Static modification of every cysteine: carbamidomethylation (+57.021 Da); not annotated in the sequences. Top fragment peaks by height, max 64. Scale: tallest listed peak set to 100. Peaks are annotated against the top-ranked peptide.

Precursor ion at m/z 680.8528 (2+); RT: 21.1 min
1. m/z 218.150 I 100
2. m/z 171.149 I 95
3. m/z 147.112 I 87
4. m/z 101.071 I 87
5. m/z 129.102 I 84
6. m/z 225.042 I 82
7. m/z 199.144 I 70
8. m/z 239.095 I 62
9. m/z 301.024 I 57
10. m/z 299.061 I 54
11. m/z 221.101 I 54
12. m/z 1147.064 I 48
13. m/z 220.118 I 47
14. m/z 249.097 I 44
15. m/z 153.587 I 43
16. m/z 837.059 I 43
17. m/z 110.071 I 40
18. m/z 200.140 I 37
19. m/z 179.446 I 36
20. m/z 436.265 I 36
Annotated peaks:
147.112 → y1
218.150 → y2
199.144 → b2
129.102 → y1-H2O
200.140 → y2-H2O
171.149 → a2
101.071 → imm. Q
110.071 → imm. H
Match: VVQHYNVM[Oxidation]GVAK
P(correct): 90%
Mods: oxidation on M8; Formula: C60H97N17O17S; Calculated mass: 1359.6969 Da; Explained intensity: 50%; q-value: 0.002; Measured neutral mass: 1359.691 Da; Order not shown by the fragments: Q3-V10

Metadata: This sample is of Nitrospira moscoviensis origin. The sample: run type: fraction series; strain: M-1; genome: NZ_CP011801.1; material: cells; medium: NOB mineral salts medium with nitrite; setting: membrane bioreactor, steady state; extract: soluble protein fraction, high pH reversed-phase fractionated; fraction: high pH fraction 5. The proteins underwent trypsin digestion. Spectrometer: Q Exactive.